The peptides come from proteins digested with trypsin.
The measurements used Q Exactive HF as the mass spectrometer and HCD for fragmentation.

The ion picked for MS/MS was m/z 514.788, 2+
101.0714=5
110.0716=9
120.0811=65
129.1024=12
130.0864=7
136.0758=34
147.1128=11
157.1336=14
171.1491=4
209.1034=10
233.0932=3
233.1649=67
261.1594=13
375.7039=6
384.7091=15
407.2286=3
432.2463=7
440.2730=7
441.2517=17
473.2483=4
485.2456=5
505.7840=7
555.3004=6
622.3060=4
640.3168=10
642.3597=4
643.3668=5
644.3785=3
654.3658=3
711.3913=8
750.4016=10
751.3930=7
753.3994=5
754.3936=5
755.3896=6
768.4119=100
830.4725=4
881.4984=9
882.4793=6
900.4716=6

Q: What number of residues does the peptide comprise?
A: It has 9 residues.

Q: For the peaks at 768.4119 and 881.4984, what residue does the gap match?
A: The match is leucine or isoleucine (L/I): gap 113.0865, residue mass 113.0841.

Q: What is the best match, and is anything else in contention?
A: FLGGVDRHK (99%)

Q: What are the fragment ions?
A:
| m/z | ion |
|---|---|
| 768.41 | y7 |
| 233.16 | a2 |
| 120.08 | immonium F |
| 441.25 | y8^2 |
| 384.71 | y7^2 |
| 261.16 | b2 |
| 129.10 | y1-H2O |
| 147.11 | y1 |
| 750.40 | y7-H2O |
| 881.50 | y8 |
| 110.07 | immonium H |
| 711.39 | y6 |
| 440.27 | y3 |
| 505.78 | p-H2O^2 |
| 130.09 | y1-NH3 |
| 432.25 | y8-H2O^2 |
| 555.30 | y4 |
| 375.70 | y7-H2O^2 |
| 654.37 | y5 |

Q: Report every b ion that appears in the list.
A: b2.

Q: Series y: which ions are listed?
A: y1, y3, y4, y5, y6, y7 and y8.

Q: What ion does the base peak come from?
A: m/z 768.4119 is due to y7, that is, the last 7 residues (GGVDRHK), charge 1+.